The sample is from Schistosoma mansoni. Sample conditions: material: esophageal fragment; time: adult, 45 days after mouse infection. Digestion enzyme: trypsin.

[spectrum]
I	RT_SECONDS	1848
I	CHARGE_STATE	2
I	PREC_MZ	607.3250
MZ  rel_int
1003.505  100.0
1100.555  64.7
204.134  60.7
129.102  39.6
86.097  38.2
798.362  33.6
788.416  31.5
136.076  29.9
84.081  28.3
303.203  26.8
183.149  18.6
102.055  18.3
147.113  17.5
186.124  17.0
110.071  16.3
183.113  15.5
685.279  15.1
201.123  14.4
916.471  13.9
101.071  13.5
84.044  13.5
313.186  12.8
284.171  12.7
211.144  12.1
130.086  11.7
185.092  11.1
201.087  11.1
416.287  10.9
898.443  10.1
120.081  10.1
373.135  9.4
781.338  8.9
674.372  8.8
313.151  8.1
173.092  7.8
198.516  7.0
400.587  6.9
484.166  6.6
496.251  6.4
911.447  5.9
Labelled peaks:
84.044 → Imm-E-H2O
84.081 → Imm-K-NH3
86.097 → Imm-L/I
101.071 → Imm-Q
102.055 → Imm-E
129.102 → y1-H2O
130.086 → y1-NH3
147.113 → y1
183.149 → a2
185.092 → internal-PS
186.124 → y2-H2O
204.134 → y2
211.144 → b2
303.203 → y3
313.151 → internal-PSQ
373.135 → internal-NEE
416.287 → y4
674.372 → y6
685.279 → internal-PSQNEE
781.338 → b7-NH3
788.416 → y7
798.362 → b7
911.447 → b8
916.471 → y8
1003.505 → y9
1100.555 → y10
Best hit: LPSQNEEIVGK
Conf.: almost certain, 99%
Formula: C52H88N14O19; Calculated monoisotopic mass: 1212.6350 Da; Precursor error: +0.4 ppm; Explained intensity: 79%; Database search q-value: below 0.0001; Neutral mass: 1212.635 Da; Stretches of unproven order: none